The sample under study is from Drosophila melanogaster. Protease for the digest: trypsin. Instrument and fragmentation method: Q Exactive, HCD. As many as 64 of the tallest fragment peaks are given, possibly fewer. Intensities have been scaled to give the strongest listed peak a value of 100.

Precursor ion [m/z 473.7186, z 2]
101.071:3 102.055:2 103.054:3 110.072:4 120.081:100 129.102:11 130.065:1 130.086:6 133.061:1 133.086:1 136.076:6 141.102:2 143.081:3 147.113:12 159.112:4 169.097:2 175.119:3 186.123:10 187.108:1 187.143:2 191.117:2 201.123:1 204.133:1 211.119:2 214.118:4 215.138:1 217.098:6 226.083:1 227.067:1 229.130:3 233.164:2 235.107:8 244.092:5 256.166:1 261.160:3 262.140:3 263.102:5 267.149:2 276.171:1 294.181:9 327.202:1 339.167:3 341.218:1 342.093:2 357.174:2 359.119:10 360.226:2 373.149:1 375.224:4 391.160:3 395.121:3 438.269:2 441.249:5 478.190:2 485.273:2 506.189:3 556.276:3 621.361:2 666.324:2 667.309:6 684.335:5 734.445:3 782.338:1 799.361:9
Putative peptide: FDQDFFK, 99%
PTMs: none
Chemical formula: C46H59N9O13
Precursor error: -0.6 ppm
Intensity explained: 66%
Cleavages seen: 6 of 6
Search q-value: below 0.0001
Organism: Drosophila melanogaster
Peak identities:
Imm-F: 120.081
y1: 147.113
y1-H2O: 129.102
int(DQD): 359.119
y2: 294.181
y6: 799.361
a2: 235.107
y5-NH3: 667.309
y1-NH3: 130.086
int(DQ): 244.092
y3: 441.249
b2: 263.102
y5: 684.335
b3: 391.160
Imm-Q: 101.071
y4: 556.276
b4: 506.189
y5-H2O: 666.324
a4: 478.190
y2-H2O: 276.171
b3-H2O: 373.149
y6-NH3: 782.338